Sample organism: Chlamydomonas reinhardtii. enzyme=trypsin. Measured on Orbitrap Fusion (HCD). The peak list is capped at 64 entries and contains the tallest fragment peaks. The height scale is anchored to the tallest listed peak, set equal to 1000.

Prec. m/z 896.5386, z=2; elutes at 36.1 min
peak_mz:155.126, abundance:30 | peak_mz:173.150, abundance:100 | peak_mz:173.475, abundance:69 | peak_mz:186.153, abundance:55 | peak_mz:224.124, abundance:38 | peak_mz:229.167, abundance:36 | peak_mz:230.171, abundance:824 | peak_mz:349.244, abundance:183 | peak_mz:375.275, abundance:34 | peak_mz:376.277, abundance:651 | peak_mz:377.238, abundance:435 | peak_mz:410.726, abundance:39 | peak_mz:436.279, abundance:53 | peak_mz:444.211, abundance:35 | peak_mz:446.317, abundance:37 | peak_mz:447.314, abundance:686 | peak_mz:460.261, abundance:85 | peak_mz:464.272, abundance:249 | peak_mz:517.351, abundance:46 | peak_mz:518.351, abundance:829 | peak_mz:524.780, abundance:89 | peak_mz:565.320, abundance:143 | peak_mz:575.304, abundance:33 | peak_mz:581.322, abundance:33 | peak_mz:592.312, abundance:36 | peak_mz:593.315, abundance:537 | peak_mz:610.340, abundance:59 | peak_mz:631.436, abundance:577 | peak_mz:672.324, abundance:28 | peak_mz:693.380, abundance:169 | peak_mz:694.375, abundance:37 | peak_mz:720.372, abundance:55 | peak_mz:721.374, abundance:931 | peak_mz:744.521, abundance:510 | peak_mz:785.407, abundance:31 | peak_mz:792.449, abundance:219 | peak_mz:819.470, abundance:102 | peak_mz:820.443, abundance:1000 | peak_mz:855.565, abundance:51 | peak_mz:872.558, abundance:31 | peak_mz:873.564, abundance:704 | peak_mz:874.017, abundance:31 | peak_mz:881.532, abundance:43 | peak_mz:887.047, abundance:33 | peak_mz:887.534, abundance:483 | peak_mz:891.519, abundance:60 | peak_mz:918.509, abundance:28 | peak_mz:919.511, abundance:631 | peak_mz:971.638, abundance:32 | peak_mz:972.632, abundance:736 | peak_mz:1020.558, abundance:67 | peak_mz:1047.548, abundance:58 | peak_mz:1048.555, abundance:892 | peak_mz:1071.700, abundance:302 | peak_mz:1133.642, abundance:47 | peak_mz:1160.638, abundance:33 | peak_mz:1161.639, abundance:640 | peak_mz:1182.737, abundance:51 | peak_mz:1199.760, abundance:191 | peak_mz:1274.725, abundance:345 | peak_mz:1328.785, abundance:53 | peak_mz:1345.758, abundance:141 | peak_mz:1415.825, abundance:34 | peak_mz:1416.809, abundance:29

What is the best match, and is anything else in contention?
(+229.16)-FSEQVVELLAAK(+229.16)
Posterior probability: 99%

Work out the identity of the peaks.
y1 +K(+229.16) = 376.277 | y2 +A = 447.314 | y3 +A = 518.351 | y4 +L = 631.436 | y5 +L = 744.521 | y6 +E = 873.564 | y7 +V = 972.632 | y8 +V = 1071.700 | y9 +Q = 1199.760 | y11 +SE = 1415.825 | b1 +(+229.16)-F = 377.238 | b2 +S = 464.272 | b3 +E = 593.315 | b4 +Q = 721.374 | b5 +V = 820.443 | b6 +V = 919.511 | b7 +E = 1048.555 | b8 +L = 1161.639 | b9 +L = 1274.725 | b10 +A = 1345.758 | b11 +A = 1416.809 | y9-NH3 = 1182.737 | b3-H2O = 575.304 | a1 = 349.244 | a2 = 436.279 | a3 = 565.320 | a4 = 693.380 | a5 = 792.449 | a6 = 891.519 | a7 = 1020.558 | a8 = 1133.642 | precursor-H2O++ = 887.534 | SEQV internal = 444.211 | tag ion = 230.171